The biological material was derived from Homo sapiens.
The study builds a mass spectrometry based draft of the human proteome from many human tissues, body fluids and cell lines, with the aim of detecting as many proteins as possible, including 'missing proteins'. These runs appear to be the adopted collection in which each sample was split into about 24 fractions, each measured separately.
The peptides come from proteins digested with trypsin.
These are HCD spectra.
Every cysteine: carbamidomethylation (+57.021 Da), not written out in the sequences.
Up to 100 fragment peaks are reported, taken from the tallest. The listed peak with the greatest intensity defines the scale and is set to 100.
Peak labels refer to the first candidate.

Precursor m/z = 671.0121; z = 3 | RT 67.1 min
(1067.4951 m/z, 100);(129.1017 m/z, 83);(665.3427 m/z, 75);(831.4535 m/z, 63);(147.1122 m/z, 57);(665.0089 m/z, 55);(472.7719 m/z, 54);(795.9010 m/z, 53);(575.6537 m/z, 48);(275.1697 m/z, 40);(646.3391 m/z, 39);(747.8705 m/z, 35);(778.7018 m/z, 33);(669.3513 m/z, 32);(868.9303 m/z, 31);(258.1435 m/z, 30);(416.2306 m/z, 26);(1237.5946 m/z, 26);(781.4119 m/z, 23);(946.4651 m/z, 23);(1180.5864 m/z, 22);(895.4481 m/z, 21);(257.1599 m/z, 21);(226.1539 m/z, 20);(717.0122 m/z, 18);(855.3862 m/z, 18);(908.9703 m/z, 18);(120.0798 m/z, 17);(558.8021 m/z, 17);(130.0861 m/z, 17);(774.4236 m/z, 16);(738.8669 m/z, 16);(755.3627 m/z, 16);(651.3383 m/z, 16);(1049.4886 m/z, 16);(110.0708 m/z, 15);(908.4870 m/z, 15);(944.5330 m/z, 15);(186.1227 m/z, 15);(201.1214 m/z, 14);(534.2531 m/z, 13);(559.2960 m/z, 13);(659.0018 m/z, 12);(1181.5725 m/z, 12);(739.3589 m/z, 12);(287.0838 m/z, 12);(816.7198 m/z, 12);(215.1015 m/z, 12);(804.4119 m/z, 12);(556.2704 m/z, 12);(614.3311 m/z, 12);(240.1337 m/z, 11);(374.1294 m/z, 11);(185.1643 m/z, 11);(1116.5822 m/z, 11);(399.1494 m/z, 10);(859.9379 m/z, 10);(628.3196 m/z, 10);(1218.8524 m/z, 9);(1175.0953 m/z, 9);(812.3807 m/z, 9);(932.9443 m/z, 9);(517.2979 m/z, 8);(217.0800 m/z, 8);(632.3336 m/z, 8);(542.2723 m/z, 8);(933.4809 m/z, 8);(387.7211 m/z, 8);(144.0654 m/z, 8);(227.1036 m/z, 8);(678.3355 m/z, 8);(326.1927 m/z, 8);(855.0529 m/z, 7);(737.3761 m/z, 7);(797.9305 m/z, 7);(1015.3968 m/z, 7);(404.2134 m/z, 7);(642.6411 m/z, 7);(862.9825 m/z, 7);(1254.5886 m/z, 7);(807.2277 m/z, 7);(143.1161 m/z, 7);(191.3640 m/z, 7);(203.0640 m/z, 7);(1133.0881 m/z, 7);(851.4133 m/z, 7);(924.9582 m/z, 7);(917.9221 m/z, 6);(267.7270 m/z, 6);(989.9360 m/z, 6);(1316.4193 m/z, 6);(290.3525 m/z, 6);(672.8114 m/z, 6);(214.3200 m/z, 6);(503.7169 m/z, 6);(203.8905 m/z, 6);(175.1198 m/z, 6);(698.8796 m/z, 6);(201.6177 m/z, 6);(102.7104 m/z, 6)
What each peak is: y1-H2O = 129.1017; y1-NH3 = 130.0861; a1 = 144.0654; y1 = 147.1122; internal GK = 186.1227; internal PE = 227.1036; y2-H2O = 257.1599; y2-NH3 = 258.1435; y2 = 275.1697; b2 = 287.0838; y6²⁺ = 387.7211; internal PEGD = 399.1494; y3 = 404.2134; y7²⁺ = 416.2306; y8²⁺ = 472.7719; y4 = 517.2979; b9²⁺ = 534.2531; b4 = 556.2704; y10²⁺ = 558.8021; y15³⁺ = 575.6537; y5-H2O = 628.3196; y5 = 646.3391; b5-H2O = 651.3383; parent-H2O³⁺ = 665.0089; parent-NH3³⁺ = 665.3427; b5 = 669.3513; b13-H2O²⁺ = 738.8669; b13-NH3²⁺ = 739.3589; b13²⁺ = 747.8705; y6 = 774.4236; b14-NH3²⁺ = 795.9010; y14-NH3²⁺ = 797.9305; b14²⁺ = 804.4119; y7 = 831.4535; b15-H2O²⁺ = 859.9379; y15²⁺ = 862.9825; b15²⁺ = 868.9303; b7 = 895.4481; y8 = 944.5330; b9-H2O = 1049.4886; b9 = 1067.4951; y10 = 1116.5822; b10 = 1180.5864; b11 = 1237.5946
Likeliest peptide: (+42.01)-EDLRLPEGDLGKEIEQK
Confidence: 0.99
Modified residues: acetylation on the N-terminus | Calculated mass: 2010.0269 Da | Neutral mass: 2010.014 Da | Residues the ladder does not order: E1-D2, L3-R4, P6-E7, G8-D9